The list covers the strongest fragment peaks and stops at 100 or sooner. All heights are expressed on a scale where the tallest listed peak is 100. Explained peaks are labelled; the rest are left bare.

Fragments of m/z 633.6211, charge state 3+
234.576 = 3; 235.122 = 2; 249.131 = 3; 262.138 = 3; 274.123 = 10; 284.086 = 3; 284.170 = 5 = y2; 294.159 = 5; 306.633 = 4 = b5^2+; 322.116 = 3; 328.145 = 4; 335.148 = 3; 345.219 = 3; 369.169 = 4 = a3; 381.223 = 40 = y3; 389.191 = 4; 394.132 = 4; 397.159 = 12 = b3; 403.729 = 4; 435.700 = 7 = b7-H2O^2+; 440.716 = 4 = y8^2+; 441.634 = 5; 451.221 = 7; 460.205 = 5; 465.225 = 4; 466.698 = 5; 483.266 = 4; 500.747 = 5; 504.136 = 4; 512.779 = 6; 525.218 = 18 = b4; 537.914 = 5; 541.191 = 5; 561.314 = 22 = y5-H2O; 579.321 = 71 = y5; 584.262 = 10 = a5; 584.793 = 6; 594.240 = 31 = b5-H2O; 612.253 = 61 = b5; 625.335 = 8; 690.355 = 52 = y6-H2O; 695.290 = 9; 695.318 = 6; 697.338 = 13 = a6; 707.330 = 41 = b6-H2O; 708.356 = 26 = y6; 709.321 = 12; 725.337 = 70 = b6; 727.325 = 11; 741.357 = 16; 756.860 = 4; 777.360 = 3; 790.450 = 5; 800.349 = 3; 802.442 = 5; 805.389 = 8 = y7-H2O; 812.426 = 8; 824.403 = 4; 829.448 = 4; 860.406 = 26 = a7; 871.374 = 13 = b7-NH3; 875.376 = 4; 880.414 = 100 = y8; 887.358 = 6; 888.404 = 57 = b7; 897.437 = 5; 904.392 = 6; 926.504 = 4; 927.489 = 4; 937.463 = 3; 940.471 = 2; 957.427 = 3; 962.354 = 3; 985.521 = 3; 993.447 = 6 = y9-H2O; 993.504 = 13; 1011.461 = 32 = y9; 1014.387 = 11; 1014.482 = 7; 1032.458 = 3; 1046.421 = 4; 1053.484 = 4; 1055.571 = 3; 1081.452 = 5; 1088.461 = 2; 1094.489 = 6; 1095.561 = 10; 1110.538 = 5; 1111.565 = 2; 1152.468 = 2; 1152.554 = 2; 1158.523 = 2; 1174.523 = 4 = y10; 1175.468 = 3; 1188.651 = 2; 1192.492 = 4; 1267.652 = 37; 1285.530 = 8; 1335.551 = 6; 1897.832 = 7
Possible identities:
* C(+57.02)VHQSLYMGDEPTPHK (prob. 0.99)
Elemental formula: C81H123N23O26S2
Theoretical neutral mass: 1897.8451 Da
Matched intensity: 65%
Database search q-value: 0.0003
Protein: A-kinase anchor protein 3 (Akap3, O88987)
Species: Mus musculus
Precursor neutral mass: 1897.841 Da
Order not shown by the fragments: C1-H3, G9-D10, P12-T13, H15-K16

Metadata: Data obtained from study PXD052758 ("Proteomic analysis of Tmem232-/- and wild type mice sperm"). This one is from Mus musculus. Sperm lysed in 8 M urea with protease inhibitors, sonicated, BCA-quantified, trypsin-digested, TMT-labelled; UPLC coupled to timsTOF Pro; MaxQuant search against UniProt mouse. The sample: material: sperm from caudal epididymis; time: 8 weeks old; multiplexed genotypes: Tmem232 knockout and wild type. Peptides were generated by digestion with trypsin. Mass spectrometer: timsTOF Pro. Note that fragments of known charge are reported as if singly charged.